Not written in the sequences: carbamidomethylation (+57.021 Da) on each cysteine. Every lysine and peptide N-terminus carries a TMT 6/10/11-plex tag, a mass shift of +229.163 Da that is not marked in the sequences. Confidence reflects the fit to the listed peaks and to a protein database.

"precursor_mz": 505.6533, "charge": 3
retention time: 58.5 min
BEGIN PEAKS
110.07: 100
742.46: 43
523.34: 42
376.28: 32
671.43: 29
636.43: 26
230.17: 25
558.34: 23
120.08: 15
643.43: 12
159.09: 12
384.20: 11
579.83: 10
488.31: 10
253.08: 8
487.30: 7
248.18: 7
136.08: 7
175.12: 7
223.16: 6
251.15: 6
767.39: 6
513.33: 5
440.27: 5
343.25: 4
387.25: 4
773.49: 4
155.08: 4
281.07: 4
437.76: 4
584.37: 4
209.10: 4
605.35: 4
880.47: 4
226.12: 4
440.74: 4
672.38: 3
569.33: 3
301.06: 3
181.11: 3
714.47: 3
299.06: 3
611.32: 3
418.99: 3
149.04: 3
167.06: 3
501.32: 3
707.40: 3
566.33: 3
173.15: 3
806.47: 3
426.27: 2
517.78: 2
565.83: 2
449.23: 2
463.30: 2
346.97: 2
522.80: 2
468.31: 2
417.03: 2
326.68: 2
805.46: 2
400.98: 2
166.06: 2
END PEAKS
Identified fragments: 376.28 y1 +K, 523.34 y2 +F, 636.43 y3 +L, 773.49 y4 +H, 387.25 y4++, 343.25 b1 +L, 501.32 b3 +TG, 558.34 b4 +G, 671.43 b5 +I, 742.46 b6 +A, 440.27 b7++ +H, 643.43 a5, 714.47 a6, 181.11 internal AH-CO, 209.10 internal AH, 223.16 internal HL-CO, 251.15 internal HL, 110.07 imm H, 120.08 imm F, 230.17 tag ion
Interpretation: LTGGIAHLFK [secure]
Chemical formula: C66[13C]8H121N15[15N]2O16; Theoretical neutral mass: 1513.9386 Da; Error: -0.4 ppm; Intensity explained: 68%; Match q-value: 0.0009; Source protein: Dihydrolipoyl dehydrogenase, mitochondrial (Dld, O08749); Residues: 134-143; Organism: Mus musculus; Precursor neutral mass: 1513.938 Da; Termini: one end was not made by the enzyme

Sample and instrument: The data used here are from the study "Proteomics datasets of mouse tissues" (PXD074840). The sample was prepared from Mus musculus. Recorded for this sample: strain: C57BL/6N; sex: male and female mixed in TMT set. For digestion, trypsin was used. Instrument = Orbitrap Exploris 240; fragmentation = HCD.